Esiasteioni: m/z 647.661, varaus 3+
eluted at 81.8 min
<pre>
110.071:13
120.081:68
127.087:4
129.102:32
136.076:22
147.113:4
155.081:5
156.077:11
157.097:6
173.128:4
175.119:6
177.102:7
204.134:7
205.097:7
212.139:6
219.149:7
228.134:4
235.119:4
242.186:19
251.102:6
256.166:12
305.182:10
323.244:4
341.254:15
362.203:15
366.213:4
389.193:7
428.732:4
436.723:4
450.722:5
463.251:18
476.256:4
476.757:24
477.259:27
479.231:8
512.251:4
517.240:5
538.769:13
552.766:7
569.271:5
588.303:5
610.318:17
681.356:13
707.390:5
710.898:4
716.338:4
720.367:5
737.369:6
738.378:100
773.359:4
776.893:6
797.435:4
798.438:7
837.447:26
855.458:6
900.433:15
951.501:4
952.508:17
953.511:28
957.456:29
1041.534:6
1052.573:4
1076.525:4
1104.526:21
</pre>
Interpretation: GPPHPPPGYGFVGAFTGTGK
Estimated confidence: firm, 99%
Other contenders: none
Elemental formula: C92H129N23O24
Matched intensity: 65%
Bond coverage: 14 of 19
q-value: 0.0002
Taxon: Phaffia rhodozyma
Assigned peaks: 147.113 y1, 204.134 y2, 305.182 y3, 362.203 y4, 463.251 y5, 610.318 y6, 681.356 y7, 738.378 y8, 837.447 y9, 1041.534 y11, 776.893 y16²⁺, 155.081 b2, 389.193 b4, 737.369 b8, 900.433 b9, 450.722 b9²⁺, 957.456 b10, 479.231 b10²⁺, 1104.526 b11, 552.766 b11²⁺, 129.102 y1-H2O, 720.367 y8-H2O, 127.087 a2, 1076.525 a11, 157.097 VG internal, 177.102 GF-CO internal, 205.097 GF internal, 228.134 VGA internal, 235.119 PH internal, 512.251 PPPGY internal, 569.271 PPPGYG internal, 110.071 imm H, 120.081 imm F, 136.076 imm Y

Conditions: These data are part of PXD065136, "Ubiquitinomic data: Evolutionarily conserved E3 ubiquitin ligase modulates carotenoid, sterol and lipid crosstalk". Source species: Phaffia rhodozyma. Sample details: strain: CBS 6938; genotype: wild type; material: cells; time: 12 h culture; extract: K-ε-GG ubiquitin remnant peptide enrichment. Peptides were generated by digestion with trypsin. Acquired on Q Exactive HF-X with HCD.